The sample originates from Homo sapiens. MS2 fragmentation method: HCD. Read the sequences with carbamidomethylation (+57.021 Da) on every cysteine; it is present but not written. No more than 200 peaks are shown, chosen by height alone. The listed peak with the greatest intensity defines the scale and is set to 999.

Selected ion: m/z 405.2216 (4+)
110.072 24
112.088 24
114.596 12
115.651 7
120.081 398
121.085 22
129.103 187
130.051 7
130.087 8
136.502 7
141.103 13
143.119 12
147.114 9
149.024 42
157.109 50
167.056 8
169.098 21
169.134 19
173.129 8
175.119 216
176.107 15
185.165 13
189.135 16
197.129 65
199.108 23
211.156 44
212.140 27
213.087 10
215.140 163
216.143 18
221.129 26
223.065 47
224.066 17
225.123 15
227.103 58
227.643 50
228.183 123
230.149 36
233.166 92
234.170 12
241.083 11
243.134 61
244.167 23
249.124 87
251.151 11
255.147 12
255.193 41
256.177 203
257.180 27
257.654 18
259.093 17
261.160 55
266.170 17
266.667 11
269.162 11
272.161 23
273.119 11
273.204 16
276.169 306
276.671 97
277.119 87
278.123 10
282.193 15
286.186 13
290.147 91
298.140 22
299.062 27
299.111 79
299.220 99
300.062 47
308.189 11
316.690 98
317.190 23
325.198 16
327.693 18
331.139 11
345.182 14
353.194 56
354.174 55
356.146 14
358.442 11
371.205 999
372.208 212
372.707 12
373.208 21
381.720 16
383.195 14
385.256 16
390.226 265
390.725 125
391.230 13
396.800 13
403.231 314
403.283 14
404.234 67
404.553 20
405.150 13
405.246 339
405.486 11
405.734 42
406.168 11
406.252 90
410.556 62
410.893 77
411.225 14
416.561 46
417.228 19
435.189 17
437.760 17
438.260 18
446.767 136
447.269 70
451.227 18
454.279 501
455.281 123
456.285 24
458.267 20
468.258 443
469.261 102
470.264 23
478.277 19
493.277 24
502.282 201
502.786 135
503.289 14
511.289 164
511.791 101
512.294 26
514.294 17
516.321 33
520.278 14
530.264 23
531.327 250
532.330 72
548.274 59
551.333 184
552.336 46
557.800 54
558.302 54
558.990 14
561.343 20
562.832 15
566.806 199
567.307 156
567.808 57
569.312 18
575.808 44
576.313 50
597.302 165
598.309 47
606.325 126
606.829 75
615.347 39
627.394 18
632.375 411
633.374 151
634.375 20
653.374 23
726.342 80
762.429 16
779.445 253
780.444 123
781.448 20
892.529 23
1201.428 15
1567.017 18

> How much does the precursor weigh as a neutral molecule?
1616.857 Da, calculated as (m/z − 1.00728) × 4.

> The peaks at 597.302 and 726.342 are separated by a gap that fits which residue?
Observed 129.040, residue mass 129.043, matched to glutamate (E).

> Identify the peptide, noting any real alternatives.
RVDPEELFTKLDR (0.99)

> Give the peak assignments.
imm. R-NH3 at 112.088, imm. F at 120.081, imm. F iso1 at 121.085, y1-H2O at 157.109, y1 at 175.119, internal PE-CO at 199.108, internal TK-H2O at 212.140, internal DP at 213.087, internal EL-CO at 215.140, internal EL-CO iso1 at 216.143, internal FT-CO at 221.129, internal EL-H2O at 225.123, internal PE at 227.103, a2 at 228.183, internal TK at 230.149, internal LF-CO at 233.166, internal LF-CO iso1 at 234.170, internal EE-H2O at 241.083, internal EL at 243.134, internal FT at 249.124, b2 at 256.177, b2 iso1 at 257.180, y4-NH3^2+ at 257.654, internal EE at 259.093, internal LF at 261.160, y4^2+ at 266.170, y2-NH3 at 273.119, y2 at 290.147, y5^2+ at 316.690, y5^2+ iso1 at 317.190, b3-H2O at 353.194, b3-NH3 at 354.174, internal PEE at 356.146, b3 at 371.205, b3 iso1 at 372.208, b3 iso2 at 373.208, y6^2+ at 390.226, y6^2+ iso1 at 390.725, y6^2+ iso2 at 391.230, y3 at 403.231, y3 iso1 at 404.234, y10^3+ at 416.561, y7-H2O^2+ at 437.760, y7-H2O^2+ iso1 at 438.260, y7^2+ at 446.767, y7^2+ iso1 at 447.269, b4-NH3 at 451.227, b4 at 468.258, b4 iso1 at 469.261, b4 iso2 at 470.264, y8-H2O^2+ at 502.282, y8-H2O^2+ iso1 at 502.786, y8-H2O^2+ iso2 at 503.289, y8^2+ at 511.289, y8^2+ iso1 at 511.791, y8^2+ iso2 at 512.294, y4-NH3 at 514.294, y4 at 531.327, y4 iso1 at 532.330, y9-H2O^2+ at 566.806, y9-H2O^2+ iso1 at 567.307, y9-H2O^2+ iso2 at 567.808, y9^2+ at 575.808, y9^2+ iso1 at 576.313, b5 at 597.302, b5 iso1 at 598.309, y5-NH3 at 615.347, y5 at 632.375, y5 iso1 at 633.374, y5 iso2 at 634.375, b6 at 726.342, y6 at 779.445, y6 iso1 at 780.444, y6 iso2 at 781.448, y7 at 892.529

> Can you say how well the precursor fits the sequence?
The calculated m/z is 405.2203, so the error is +3.1 ppm.